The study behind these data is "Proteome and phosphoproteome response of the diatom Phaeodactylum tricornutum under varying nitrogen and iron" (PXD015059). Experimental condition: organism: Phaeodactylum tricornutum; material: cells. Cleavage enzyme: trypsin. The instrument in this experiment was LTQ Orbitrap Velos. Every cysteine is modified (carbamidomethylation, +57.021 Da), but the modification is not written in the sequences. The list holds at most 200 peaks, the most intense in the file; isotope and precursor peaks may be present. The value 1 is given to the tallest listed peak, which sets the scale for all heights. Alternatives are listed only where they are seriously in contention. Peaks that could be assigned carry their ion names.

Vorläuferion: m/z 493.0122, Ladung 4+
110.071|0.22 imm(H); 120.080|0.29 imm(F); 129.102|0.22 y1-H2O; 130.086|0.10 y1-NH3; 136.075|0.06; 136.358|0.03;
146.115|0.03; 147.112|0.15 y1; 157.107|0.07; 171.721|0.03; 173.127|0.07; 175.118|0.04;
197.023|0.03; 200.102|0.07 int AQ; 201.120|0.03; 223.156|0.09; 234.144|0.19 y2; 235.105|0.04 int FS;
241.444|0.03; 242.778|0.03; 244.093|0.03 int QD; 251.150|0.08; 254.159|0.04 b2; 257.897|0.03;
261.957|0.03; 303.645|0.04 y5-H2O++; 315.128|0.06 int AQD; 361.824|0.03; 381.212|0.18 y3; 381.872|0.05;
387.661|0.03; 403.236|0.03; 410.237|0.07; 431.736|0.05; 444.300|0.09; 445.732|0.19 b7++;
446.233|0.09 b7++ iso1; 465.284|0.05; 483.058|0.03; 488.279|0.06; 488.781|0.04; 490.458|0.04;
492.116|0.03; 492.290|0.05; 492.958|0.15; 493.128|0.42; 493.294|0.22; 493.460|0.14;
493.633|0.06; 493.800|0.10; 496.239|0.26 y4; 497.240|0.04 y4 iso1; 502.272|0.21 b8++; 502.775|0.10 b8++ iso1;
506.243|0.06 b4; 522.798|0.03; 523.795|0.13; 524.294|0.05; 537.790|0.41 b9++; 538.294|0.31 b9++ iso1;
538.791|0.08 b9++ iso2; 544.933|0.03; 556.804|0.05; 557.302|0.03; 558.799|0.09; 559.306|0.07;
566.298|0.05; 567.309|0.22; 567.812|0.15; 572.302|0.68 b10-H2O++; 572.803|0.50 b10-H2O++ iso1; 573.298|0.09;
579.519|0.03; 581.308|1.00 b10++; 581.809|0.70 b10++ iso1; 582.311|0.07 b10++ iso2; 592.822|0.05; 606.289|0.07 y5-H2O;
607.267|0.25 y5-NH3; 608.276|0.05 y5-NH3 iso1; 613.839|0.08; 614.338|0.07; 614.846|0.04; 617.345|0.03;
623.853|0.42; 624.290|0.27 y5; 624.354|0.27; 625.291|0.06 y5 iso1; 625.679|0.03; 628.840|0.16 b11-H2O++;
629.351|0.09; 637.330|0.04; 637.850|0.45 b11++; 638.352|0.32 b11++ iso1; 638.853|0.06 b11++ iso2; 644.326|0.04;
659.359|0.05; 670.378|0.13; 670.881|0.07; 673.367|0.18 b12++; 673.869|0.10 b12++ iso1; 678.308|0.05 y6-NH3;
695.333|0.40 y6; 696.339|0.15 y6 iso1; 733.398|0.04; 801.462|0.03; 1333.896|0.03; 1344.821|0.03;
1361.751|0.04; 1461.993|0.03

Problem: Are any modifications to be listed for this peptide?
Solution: None.

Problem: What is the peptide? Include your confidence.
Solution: RPHDRVELASLAQDFSK
Confidence: secure, 99%

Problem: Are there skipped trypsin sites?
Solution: Count: 1. Location: after R5.

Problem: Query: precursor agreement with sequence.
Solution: Calc. m/z 493.0117, error +1.0 ppm.